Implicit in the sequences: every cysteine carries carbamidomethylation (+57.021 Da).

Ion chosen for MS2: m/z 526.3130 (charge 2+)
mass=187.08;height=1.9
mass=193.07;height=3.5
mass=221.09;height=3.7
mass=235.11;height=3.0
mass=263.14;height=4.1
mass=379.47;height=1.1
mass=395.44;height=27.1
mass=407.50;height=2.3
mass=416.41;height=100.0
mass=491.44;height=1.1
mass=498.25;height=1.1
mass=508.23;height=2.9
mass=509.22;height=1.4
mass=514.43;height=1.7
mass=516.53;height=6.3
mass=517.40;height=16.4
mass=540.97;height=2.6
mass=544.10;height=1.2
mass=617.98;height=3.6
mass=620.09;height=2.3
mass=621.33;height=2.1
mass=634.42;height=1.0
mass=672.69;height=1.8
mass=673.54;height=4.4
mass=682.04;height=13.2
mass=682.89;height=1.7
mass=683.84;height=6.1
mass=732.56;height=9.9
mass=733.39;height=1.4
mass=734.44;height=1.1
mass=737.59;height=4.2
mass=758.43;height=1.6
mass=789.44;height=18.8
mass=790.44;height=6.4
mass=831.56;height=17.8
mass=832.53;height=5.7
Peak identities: a2 193.07 | b2 221.09 | y7(2+) 416.41 | precursor-18(2+) 517.40 | y7 831.56 | y7 13C 832.53
Shortlist:
  GYPTLILFK 0.98
Formula: C53H82N10O12
Error: +0.1 ppm
Intensity explained: 52%
Bond coverage: 1 of 8
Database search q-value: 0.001
Order taken from the database: G1-Y2, P3-K9

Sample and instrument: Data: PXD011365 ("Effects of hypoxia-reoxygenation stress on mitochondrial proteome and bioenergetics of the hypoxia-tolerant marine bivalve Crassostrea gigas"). The sample was obtained from Magallana gigas. Sample conditions: material: gill mitochondria; extract: phosphoprotein-enriched mitochondrial proteins. Digestion of the proteins employed trypsin. MS2 resolution: low (0.5 m/z tolerance).